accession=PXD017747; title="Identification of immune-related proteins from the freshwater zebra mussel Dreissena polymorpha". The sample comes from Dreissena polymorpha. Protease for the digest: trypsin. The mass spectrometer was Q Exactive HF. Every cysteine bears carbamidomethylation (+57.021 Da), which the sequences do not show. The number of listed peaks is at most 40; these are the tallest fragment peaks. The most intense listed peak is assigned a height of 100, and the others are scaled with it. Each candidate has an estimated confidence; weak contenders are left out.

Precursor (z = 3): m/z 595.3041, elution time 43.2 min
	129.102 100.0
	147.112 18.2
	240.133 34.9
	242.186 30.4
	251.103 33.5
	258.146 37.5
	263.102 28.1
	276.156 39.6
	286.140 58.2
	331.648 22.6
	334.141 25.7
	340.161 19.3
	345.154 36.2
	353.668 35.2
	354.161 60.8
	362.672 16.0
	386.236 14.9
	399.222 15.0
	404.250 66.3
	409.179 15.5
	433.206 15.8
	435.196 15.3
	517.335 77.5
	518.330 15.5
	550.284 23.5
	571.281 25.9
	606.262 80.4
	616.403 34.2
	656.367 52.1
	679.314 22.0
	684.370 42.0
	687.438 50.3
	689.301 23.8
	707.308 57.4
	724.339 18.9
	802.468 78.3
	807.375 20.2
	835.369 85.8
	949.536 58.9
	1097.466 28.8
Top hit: DYRGNTQFDAVIKEK
Confidence in the match: very high
Calculated mass: 1782.8901 Da
Error: +0.2 ppm
Intensity explained: 80%
Measured neutral mass: 1782.890 Da
Order not shown by the fragments: D1-R3, G4-N5
Assignments:
129.102,y_1-H2O
147.112,y_1
242.186,IK internal
251.103,a_2
258.146,y_2-H2O
263.102,FD internal
276.156,y_2
286.140,DAV internal
334.141,FDA internal
345.154,b_6-H2O++
354.161,b_6++
386.236,y_3-H2O
399.222,DAVI internal
404.250,y_3
409.179,b_7-H2O++
433.206,FDAV internal
435.196,b_3
517.335,y_4
606.262,b_5
616.403,y_5
679.314,a_6
687.438,y_6
689.301,b_6-H2O
707.308,b_6
802.468,y_7
807.375,a_7
835.369,b_7
949.536,y_8
1097.466,b_9